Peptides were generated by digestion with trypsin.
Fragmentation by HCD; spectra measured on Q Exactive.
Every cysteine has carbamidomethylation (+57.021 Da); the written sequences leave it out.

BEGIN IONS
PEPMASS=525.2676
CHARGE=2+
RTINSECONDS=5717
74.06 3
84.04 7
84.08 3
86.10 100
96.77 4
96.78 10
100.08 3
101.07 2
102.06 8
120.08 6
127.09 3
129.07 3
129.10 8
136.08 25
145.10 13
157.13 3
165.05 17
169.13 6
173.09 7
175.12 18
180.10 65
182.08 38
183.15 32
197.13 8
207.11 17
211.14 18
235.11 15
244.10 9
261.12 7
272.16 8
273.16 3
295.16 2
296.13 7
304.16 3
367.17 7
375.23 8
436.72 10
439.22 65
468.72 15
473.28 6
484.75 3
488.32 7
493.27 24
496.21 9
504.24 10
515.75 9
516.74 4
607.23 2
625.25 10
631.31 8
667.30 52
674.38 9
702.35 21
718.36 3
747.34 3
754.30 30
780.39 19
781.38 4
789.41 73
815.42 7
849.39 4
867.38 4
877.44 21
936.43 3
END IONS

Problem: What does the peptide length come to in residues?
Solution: 9 amino acid residues.

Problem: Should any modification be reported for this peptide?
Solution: None.

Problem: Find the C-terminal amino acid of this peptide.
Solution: Arginine, symbol R.

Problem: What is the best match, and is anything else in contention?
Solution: {"ATPLYEAER": "99%"}

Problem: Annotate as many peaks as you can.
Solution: 74.06 = imm(T) | 84.04 = imm(E-H2O) | 86.10 = imm(L/I) | 102.06 = imm(E) | 136.08 = imm(Y) | 145.10 = a2 | 173.09 = b2 | 175.12 = y1 | 304.16 = y2 | 439.22 = y7(2+) | 504.24 = y4 | 667.30 = y5 | 780.39 = y6 | 877.44 = y7

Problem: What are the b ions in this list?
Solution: b2.

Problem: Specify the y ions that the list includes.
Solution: y1, y2, y4, y5, y6 and y7.